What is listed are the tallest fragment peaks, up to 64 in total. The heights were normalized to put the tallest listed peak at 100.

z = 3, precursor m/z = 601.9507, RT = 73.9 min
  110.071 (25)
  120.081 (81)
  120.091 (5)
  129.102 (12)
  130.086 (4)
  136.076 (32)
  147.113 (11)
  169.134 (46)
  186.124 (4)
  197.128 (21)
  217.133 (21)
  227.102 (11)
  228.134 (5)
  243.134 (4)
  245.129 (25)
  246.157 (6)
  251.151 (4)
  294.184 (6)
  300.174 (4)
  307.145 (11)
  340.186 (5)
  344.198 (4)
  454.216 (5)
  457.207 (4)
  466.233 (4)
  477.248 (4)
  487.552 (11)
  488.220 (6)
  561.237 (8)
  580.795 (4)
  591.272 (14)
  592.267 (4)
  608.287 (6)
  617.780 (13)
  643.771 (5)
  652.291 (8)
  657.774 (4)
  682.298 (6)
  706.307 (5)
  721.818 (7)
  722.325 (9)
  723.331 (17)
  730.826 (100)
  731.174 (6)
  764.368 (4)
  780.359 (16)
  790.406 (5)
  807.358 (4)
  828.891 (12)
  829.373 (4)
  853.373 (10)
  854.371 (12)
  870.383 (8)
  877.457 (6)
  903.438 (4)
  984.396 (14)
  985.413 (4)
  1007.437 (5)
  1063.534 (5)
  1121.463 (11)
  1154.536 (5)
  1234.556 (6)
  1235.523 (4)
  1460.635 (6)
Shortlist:
  FPVPELHMFDHFC[+57.0215]K	99%
PTMs: carbamidomethylation on C13
Molecular formula: C85H118N20O20S2
Calculated mass: 1802.8273 Da
Mass error: +1.7 ppm
Bond coverage: 13 of 13
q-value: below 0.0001
Assigned peaks:
  110.071 (25) (imm. H)
  120.081 (81) (imm. F)
  120.091 (5) (?)
  129.102 (12) (y1-H2O)
  130.086 (4) (y1-NH3)
  136.076 (32) (?)
  147.113 (11) (y1)
  169.134 (46) (internal-PV-CO)
  186.124 (4) (?)
  197.128 (21) (internal-PV)
  217.133 (21) (a2)
  227.102 (11) (internal-PE)
  228.134 (5) (?)
  243.134 (4) (internal-EL)
  245.129 (25) (b2)
  246.157 (6) (?)
  251.151 (4) (internal-LH)
  294.184 (6) (internal-PVP)
  300.174 (4) (?)
  307.145 (11) (y2)
  340.186 (5) (internal-PEL)
  344.198 (4) (b3)
  454.216 (5) (y3)
  457.207 (4) (?)
  466.233 (4) (?)
  477.248 (4) (internal-PELH)
  487.552 (11) (y11(3+))
  488.220 (6) (?)
  561.237 (8) (y8(2+))
  580.795 (4) (?)
  591.272 (14) (y4)
  592.267 (4) (?)
  608.287 (6) (internal-PELHM)
  617.780 (13) (y9(2+))
  643.771 (5) (?)
  652.291 (8) (?)
  657.774 (4) (?)
  682.298 (6) (y10(2+))
  706.307 (5) (y5)
  721.818 (7) (y11-H2O(2+))
  722.325 (9) (y11-NH3(2+))
  723.331 (17) (?)
  730.826 (100) (y11(2+))
  731.174 (6) (?)
  764.368 (4) (?)
  780.359 (16) (y12(2+))
  790.406 (5) (?)
  807.358 (4) (?)
  828.891 (12) (y13(2+))
  829.373 (4) (b13(2+))
  853.373 (10) (y6)
  854.371 (12) (?)
  870.383 (8) (?)
  877.457 (6) (?)
  903.438 (4) (?)
  984.396 (14) (y7)
  985.413 (4) (?)
  1007.437 (5) (?)
  1063.534 (5) (?)
  1121.463 (11) (y8)
  1154.536 (5) (?)
  1234.556 (6) (y9)
  1235.523 (4) (?)
  1460.635 (6) (y11)

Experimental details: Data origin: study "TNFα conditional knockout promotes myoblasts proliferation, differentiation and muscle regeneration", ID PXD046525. Origin (species): Mus musculus. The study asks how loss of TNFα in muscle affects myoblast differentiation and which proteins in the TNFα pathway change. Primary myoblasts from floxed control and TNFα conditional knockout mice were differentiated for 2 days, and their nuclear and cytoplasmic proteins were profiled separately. Conditions of this sample: material: primary myoblasts; genotype: floxed control (Tnf flox); time: 2 days differentiation; extract: nuclear protein fraction. For digestion, trypsin was used. Fragmentation: HCD; instrument: Orbitrap Exploris 480.